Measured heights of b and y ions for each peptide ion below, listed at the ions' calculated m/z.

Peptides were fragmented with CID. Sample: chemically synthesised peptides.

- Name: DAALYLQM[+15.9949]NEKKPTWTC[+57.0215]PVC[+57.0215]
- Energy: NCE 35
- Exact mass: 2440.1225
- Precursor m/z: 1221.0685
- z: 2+
375.170:25 y3
534.256:11 b5
535.200:25 y4
636.248:7 y5
638.812:4 y10 2+
647.311:17 b11 2+
647.340:17 b6
703.334:7 y11 2+
711.358:8 b12 2+
760.355:9 y12 2+
775.398:10 b7
810.409:2 b14 2+
822.327:3 y6
903.448:10 b15 2+
922.434:19 b8
923.375:16 y7
954.444:15 y15 2+
1020.428:67 y8
1033.987:8 b17 2+
1035.976:8 y16 2+
1036.477:37 b9
1092.518:21 y17 2+
1128.036:24 y18 2+
1132.048:83 b19 2+
1148.523:73 y9
1163.555:100 y19 2+
1165.519:26 b10
1276.618:38 y10
1293.614:10 b11
1405.660:28 y11
1421.709:67 b12
1518.762:11 b13
1519.703:21 y12
1619.810:10 b14
1666.739:15 y13
1805.889:11 b15
1906.937:12 b16
1907.881:21 y15

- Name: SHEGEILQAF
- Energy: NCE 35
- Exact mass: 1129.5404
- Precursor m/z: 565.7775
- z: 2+
166.086:21 y1
225.098:8 b2
237.123:34 y2
327.148:1 b6 2+
354.141:1 b3
365.182:13 y3
383.690:8 b7 2+
411.162:1 b4
447.719:19 b8 2+
478.266:13 y4
483.238:100 b9 2+
522.261:3 y9 2+
540.205:8 b5
591.350:5 y5
653.289:21 b6
720.393:1 y6
766.373:33 b7
777.414:2 y7
894.432:67 b8
906.457:1 y8
965.469:30 b9

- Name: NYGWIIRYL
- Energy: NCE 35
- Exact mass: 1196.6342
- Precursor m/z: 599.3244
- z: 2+
278.114:32 b2
295.165:24 y2
335.135:25 b3
339.221:1 y5 2+
432.261:1 y6 2+
451.266:56 y3
452.245:21 b7 2+
460.771:1 y7 2+
521.214:50 b4
533.777:30 b8 2+
542.303:15 y8 2+
564.350:77 y4
634.298:36 b5
677.434:100 y5
747.382:21 b6
863.514:22 y6
903.484:45 b7
920.535:82 y7
1066.547:9 b8
1083.599:1 y8